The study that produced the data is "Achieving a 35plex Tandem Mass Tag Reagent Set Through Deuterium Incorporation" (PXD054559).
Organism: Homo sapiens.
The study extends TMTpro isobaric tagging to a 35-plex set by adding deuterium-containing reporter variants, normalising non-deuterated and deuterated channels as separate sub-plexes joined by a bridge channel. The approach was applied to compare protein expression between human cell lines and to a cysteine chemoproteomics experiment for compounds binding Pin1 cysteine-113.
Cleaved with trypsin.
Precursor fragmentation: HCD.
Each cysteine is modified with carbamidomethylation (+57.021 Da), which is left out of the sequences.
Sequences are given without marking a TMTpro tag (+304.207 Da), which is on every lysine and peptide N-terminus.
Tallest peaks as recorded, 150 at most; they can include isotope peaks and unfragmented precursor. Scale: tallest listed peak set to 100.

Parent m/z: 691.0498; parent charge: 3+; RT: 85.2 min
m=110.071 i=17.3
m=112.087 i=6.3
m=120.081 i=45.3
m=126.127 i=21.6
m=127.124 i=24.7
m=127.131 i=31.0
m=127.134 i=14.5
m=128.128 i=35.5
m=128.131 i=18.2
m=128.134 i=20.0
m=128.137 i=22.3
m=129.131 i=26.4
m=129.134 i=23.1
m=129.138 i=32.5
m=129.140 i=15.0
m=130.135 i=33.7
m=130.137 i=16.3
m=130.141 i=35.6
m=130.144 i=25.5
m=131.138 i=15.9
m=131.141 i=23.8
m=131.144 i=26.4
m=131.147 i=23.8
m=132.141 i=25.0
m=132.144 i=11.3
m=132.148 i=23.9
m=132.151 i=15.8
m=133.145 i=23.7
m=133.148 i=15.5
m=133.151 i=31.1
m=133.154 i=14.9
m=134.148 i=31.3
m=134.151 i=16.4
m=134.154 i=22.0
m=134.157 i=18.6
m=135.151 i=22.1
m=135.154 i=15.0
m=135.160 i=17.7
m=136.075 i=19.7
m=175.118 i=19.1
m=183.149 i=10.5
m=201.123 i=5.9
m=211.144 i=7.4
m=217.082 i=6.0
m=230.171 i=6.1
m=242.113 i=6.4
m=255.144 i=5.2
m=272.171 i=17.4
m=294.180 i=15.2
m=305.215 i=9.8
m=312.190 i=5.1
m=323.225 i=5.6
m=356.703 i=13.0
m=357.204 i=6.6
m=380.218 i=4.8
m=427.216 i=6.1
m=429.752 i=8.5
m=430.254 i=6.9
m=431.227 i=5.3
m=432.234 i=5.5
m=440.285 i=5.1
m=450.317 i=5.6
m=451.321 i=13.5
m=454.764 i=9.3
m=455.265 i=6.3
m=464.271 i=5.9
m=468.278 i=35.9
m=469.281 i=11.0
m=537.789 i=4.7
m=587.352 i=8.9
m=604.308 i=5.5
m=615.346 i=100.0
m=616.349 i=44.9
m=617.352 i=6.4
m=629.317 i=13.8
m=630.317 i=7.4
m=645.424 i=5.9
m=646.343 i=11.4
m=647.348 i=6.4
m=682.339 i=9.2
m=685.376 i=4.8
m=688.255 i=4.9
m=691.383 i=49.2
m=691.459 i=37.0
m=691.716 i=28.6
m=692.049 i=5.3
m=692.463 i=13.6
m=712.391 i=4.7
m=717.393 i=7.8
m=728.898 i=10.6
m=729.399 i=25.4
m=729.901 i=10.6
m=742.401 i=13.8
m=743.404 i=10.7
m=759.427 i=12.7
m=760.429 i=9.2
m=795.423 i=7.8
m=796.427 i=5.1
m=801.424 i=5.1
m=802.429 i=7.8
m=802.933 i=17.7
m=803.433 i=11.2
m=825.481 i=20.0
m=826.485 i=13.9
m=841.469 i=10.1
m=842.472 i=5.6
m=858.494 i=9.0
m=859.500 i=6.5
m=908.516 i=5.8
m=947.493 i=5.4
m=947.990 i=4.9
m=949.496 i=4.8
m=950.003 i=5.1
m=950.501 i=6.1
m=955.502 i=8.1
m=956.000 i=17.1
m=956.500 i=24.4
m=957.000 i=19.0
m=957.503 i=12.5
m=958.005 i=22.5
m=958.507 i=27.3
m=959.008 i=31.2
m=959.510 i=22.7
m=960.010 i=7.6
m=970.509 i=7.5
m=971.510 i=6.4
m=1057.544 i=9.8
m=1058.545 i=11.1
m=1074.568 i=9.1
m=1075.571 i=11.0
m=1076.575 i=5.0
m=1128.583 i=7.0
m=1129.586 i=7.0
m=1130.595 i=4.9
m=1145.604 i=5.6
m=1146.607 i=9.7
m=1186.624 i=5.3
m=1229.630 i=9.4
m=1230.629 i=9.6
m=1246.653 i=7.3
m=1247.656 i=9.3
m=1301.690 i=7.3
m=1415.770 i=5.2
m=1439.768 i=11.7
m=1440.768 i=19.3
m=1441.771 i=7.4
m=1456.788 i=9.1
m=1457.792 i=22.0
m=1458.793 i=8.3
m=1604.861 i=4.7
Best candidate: YFPLTASEVLSMRPR (very high, 99%)
Chemical formula: C88[13C]7H152N22[15N]2O25S
Precursor mass error: +0.9 ppm
Intensity explained: 71%
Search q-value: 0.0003
From protein: Ankyrin repeat and SAM domain-containing protein 1A (ANKS1A, Q92625)
Measured neutral mass: 2070.128 Da
Residues the ladder does not order: S7-E8, S11-R13
Peak labels:
imm. R-NH3: 112.087
imm. F: 120.081
reporter ion: 126.127
reporter ion: 127.124
reporter ion: 127.131
reporter ion: 127.134
reporter ion: 128.128
reporter ion: 128.131
reporter ion: 128.134
reporter ion: 128.137
reporter ion: 129.131
reporter ion: 129.134
reporter ion: 129.138
reporter ion: 129.140
reporter ion: 130.135
reporter ion: 130.137
reporter ion: 130.141
reporter ion: 130.144
reporter ion: 131.138
reporter ion: 131.141
reporter ion: 131.144
reporter ion: 131.147
reporter ion: 132.141
reporter ion: 132.144
reporter ion: 132.148
reporter ion: 132.151
reporter ion: 133.145
reporter ion: 133.148
reporter ion: 133.151
reporter ion: 133.154
reporter ion: 134.148
reporter ion: 134.151
reporter ion: 134.154
reporter ion: 134.157
reporter ion: 135.151
reporter ion: 135.154
reporter ion: 135.160
imm. Y: 136.075
y1: 175.118
int. PL-CO: 183.149
int. LS: 201.123
int. PL: 211.144
int. SE: 217.082
y2-NH3: 255.144
y2: 272.171
int. PLT-H2O: 294.180
intact tag: 305.215
int. PLT: 312.190
y6 2+: 380.218
y7 2+: 429.752
y7 2+ isotope: 430.254
a1: 440.285
b1: 468.278
b1 isotope: 469.281
y9 2+: 537.789
a2: 587.352
b2: 615.346
b2 isotope: 616.349
b2 2nd isotope: 617.352
y5-NH3: 629.317
y5-NH3 isotope: 630.317
y5: 646.343
y5 isotope: 647.348
precursor-NH3 3+: 685.376
b3: 712.391
y13 2+: 728.898
y6-NH3: 742.401
y6-NH3 isotope: 743.404
y6: 759.427
y6 isotope: 760.429
y14 2+: 802.429
b4: 825.481
b4 isotope: 826.485
y7-NH3: 841.469
y7-NH3 isotope: 842.472
y7: 858.494
y7 isotope: 859.500
b5-H2O: 908.516
y8-NH3: 970.509
y8-NH3 isotope: 971.510
y9-NH3: 1057.544
y9-NH3 isotope: 1058.545
y9: 1074.568
y9 isotope: 1075.571
y9 2nd isotope: 1076.575
y10-NH3: 1128.583
y10-NH3 isotope: 1129.586
y10-NH3 2nd isotope: 1130.595
y10: 1145.604
y11-NH3: 1229.630
y11-NH3 isotope: 1230.629
y11: 1246.653
y11 isotope: 1247.656
y13-NH3: 1439.768
y13-NH3 isotope: 1440.768
y13-NH3 2nd isotope: 1441.771
y13: 1456.788